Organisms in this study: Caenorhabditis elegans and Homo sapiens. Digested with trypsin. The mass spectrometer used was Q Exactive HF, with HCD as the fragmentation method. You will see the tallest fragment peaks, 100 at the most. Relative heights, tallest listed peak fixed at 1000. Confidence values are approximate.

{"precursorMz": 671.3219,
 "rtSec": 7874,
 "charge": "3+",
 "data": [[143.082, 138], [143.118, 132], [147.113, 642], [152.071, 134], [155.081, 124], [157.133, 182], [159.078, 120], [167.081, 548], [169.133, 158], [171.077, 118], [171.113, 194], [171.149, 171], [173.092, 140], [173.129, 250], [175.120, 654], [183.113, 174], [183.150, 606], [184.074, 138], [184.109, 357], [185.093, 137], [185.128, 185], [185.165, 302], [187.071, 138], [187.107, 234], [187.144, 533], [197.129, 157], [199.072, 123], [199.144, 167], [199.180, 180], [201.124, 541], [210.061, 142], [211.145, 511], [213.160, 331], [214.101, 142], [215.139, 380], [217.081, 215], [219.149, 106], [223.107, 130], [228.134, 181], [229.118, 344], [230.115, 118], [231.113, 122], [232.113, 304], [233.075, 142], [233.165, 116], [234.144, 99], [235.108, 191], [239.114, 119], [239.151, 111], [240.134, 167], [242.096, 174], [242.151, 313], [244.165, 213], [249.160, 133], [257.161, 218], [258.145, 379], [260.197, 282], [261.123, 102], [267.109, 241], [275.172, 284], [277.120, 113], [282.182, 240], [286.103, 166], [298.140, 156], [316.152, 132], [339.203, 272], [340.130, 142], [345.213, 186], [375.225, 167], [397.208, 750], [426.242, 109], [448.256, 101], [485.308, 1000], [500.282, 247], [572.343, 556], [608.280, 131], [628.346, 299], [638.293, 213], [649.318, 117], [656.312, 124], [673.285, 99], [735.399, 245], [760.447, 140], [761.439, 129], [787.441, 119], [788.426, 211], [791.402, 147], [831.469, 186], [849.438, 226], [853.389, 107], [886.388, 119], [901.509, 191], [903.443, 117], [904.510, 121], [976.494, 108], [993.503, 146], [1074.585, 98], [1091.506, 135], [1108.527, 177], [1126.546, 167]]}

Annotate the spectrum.
147.113: y1 +K
275.172: y2 +Q
485.308: y4 +PI
572.343: y5 +S
735.399: y6 +Y
849.438: y7 +N
993.503: y9 +GS
1108.527: y10 +D
656.312: b6
257.161: y2-18
258.145: y2-17
1091.506: y10-17
242.096: b2-18
340.130: b3-17
638.293: b6-18
232.113: a2
282.182: internal PLA
339.203: internal PIQ
397.208: internal PLAD

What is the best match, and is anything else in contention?
QMPLADFTDGSNYSPIQK
Confidence in the match: 99%
Competing matches: -

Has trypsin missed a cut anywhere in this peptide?
There are none.

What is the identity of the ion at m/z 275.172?
m/z: 275.172 | Ion: y2 | Description: the last 2 residues (QK), charge 1+